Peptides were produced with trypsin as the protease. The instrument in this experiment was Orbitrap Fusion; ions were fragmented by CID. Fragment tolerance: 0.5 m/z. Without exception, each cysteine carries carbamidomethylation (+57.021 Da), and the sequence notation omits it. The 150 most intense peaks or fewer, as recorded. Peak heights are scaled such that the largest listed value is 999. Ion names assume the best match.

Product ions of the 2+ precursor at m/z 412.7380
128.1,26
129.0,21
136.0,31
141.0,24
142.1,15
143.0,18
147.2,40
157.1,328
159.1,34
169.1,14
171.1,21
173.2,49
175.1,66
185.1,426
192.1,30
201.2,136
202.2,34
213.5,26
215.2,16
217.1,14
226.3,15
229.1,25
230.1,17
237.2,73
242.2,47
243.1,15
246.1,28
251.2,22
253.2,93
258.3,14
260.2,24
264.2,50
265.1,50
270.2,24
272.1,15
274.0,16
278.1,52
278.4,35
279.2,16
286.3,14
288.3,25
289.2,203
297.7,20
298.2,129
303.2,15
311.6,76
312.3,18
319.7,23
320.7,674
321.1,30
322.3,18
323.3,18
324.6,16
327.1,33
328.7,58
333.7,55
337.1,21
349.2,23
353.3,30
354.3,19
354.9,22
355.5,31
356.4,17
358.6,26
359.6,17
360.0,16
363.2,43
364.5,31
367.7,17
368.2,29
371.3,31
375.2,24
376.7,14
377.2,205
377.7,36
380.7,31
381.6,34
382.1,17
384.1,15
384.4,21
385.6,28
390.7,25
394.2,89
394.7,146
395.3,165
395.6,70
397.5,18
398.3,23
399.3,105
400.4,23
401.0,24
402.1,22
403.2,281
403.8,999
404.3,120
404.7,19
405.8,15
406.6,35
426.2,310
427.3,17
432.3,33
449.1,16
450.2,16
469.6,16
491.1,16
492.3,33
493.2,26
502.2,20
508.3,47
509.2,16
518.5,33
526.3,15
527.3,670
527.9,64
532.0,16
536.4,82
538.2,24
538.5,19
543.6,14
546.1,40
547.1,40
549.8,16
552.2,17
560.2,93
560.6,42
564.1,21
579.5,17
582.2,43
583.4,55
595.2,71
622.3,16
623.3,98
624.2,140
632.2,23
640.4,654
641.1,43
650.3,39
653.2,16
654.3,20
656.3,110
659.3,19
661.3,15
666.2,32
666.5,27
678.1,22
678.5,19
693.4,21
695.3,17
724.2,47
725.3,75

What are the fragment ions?
m/z 175.1: y1
m/z 289.2: y2
m/z 426.2: y3
m/z 527.3: y4
m/z 640.4: y5
m/z 320.7: y5^2
m/z 377.2: y6^2
m/z 185.1: b2
m/z 298.2: b3
m/z 399.3: b4
m/z 536.4: b5
m/z 650.3: b6
m/z 623.3: y5-NH3
m/z 157.1: a2
m/z 270.2: a3
m/z 403.8: p-H2O^2
m/z 400.4: b4 iso1
m/z 427.3: y3 iso1

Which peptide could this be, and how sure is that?
ALLTHNR
P(correct): 99%

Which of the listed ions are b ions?
b2, b3, b4, b5 and b6.

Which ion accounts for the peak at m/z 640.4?
m/z 640.4 = y5; the last 5 residues (LTHNR), charge 1+.

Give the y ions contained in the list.
y1, y2, y3, y4, y5 and y6.

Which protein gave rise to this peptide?
ER membrane protein complex subunit 7 beta-sandwich domain-containing protein (AB1Y20_021971, A0AB34JFH1), residues 97 to 103.